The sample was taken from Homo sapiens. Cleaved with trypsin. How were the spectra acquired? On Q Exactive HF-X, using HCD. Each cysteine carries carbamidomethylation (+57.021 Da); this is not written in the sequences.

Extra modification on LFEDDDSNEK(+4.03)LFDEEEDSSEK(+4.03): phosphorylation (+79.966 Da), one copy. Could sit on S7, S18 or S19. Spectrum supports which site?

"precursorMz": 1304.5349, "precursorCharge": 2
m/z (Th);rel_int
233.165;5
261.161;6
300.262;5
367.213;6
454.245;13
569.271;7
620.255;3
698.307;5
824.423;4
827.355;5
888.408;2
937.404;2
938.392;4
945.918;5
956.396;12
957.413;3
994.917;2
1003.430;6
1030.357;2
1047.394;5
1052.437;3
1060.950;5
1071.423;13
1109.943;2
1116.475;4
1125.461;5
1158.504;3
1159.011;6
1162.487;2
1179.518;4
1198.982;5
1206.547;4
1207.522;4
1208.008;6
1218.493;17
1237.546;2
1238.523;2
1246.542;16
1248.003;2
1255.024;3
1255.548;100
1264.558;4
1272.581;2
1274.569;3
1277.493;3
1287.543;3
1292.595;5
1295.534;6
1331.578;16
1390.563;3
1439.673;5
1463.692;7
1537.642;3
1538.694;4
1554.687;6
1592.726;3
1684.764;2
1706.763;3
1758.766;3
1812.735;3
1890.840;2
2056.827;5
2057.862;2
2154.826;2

The modified site is S7, giving LFEDDDS(+79.97)NEK(+4.03)LFDEEEDSSEK(+4.03). Modification at S7 explains y9 at 1071.423, y10 at 1218.493 and y11 at 1331.578; modification at S18 does not. Modification at S7 explains y9 at 1071.423, y10 at 1218.493 and y11 at 1331.578; modification at S19 does not.

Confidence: near certain, 99%
Labelled peaks: y3 (367.213), y4 (454.245), y5 (569.271), y6 (698.307), y7 (827.355), y8 (956.396), y9 (1071.423), y10 (1218.493), y11 (1331.578), y12 (1463.692), y13 (1592.726), y14 (1706.763), y15 2+ (937.404), y16 2+ (994.917), y17 2+ (1052.437), y18 2+ (1109.943), y20 2+ (1248.003), b2 (261.161), b5 (620.255), b10 (1277.493), b11 (1390.563), b12 (1537.642), b17 (2154.826), y8-H2O (938.392), y15-H3PO4 2+ (888.408), y16-H3PO4 (1890.840), y16-H3PO4 2+ (945.918), y17-H3PO4 2+ (1003.430), y18-H3PO4 2+ (1060.950), y19-H3PO4 2+ (1125.461), y20-H3PO4 2+ (1198.982), b9-H3PO4 (1047.394), b10-H3PO4 (1179.518), b11-H3PO4 (1292.595), b12-H3PO4 (1439.673), b13-H3PO4 (1554.687), b17-H3PO4 (2056.827), a2 (233.165), precursor-H3PO4 2+ (1255.548), precursor-H2O 2+ (1295.534)